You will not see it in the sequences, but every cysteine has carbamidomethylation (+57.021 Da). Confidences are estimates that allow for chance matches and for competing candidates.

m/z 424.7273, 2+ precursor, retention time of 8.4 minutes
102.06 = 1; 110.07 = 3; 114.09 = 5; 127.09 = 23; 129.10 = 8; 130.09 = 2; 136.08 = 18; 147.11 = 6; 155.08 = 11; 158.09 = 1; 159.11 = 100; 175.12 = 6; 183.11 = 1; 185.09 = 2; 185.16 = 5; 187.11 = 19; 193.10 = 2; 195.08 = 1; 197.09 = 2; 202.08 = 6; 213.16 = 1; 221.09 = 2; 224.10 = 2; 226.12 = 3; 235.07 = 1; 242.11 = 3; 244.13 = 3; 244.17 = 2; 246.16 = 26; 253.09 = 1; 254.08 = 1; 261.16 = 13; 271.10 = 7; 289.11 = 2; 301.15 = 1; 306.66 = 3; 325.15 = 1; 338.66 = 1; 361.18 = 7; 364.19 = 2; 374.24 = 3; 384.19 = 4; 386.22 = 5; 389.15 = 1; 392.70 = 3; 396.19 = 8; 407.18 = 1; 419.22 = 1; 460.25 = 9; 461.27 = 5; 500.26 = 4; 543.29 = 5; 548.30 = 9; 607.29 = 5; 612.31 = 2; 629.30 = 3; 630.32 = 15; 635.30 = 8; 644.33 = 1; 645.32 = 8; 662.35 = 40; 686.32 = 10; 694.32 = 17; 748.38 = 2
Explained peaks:
y1 +K	147.11
y2 +N	261.16
y3 +I	374.24
y4 +S	461.27
y5 +S	548.30
y6 +N	662.35
b2 +SV	187.11
b3 +N	301.15
y1-H2O	129.10
y1-NH3	130.09
y2-NH3	244.13
y6-H2O	644.33
y6-NH3	645.32
a2	159.11
internal NS	202.08
internal NSS-H2O	271.10
internal NSS	289.11
Top candidate: SVNSSINK
Match probability: 0.99
Mods: none
Elemental formula: C34H61N11O14
Calculated mass: 847.4399 Da
Error: +0.1 ppm
Matched intensity: 49%
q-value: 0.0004
Species: Marchantia polymorpha
Precursor neutral mass: 847.440 Da
Probable co-eluting peptide: GPSM[+15.9949]VDAR [z=2] - b2 155.08, y1 175.12, b3 242.11, y2 246.16, y3 361.18, b4 389.15, y4 460.25, y5 607.29, y6 694.32

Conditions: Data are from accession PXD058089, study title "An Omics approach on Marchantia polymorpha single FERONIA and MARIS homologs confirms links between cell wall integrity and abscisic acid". The material is from Marchantia polymorpha. Sample conditions: run type: fraction series; material: thallus with rhizoids; pooled conditions: Tak-1, Tak-2, Mpfer-1, Mpmri-1; extract: strong cation exchange fractionation; fraction: SCX fraction 5. Proteins were cut into peptides with trypsin. Spectra were recorded on Q Exactive Plus using HCD fragmentation.